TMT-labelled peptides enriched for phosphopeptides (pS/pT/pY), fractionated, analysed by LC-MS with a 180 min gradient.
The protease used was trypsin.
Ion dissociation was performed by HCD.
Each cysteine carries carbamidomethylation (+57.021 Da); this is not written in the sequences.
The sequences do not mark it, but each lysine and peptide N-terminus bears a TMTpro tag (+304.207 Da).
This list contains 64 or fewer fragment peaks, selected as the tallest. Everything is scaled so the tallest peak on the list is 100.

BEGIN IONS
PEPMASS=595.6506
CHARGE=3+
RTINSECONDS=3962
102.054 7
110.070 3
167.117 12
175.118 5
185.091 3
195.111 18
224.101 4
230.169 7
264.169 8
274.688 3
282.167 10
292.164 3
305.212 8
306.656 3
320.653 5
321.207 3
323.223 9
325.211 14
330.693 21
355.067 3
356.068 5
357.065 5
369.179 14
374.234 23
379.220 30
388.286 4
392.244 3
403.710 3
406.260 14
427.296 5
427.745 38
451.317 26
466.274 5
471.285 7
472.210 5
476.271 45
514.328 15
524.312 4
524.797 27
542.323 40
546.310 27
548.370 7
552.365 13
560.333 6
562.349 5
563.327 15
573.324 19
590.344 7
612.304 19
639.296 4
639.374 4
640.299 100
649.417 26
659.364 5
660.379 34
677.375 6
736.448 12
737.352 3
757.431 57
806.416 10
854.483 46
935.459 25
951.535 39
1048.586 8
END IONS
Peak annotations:
- 175.118: y1
- 466.274: y4
- 563.327: y5
- 282.167: y5^2
- 660.379: y6
- 330.693: y6^2
- 757.431: y7
- 379.220: y7^2
- 854.483: y8
- 427.745: y8^2
- 951.535: y9
- 476.271: y9^2
- 1048.586: y10
- 524.797: y10^2
- 573.324: y11^2
- 472.210: b1
- 640.299: b3
- 737.352: b4
- 471.285: b2-98
- 542.323: b3-98
- 639.374: b4-98
- 612.304: a3
- 167.117: int. PP-28
- 195.111: int. PP
- 292.164: int. PPP
- 305.212: tag ion
ID: S[Phospho]PAPPPPPPPPPPR
Est. probability: 0.99
Elemental formula: C75[13C]7H127N18[15N]2O22P
Theoretical neutral mass: 1783.9347 Da
Precursor mass error: -2.6 ppm
Share of listed intensity explained: 64%
Bonds covered: 10 of 13
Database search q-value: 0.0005
Residues the ladder does not order: P2-A3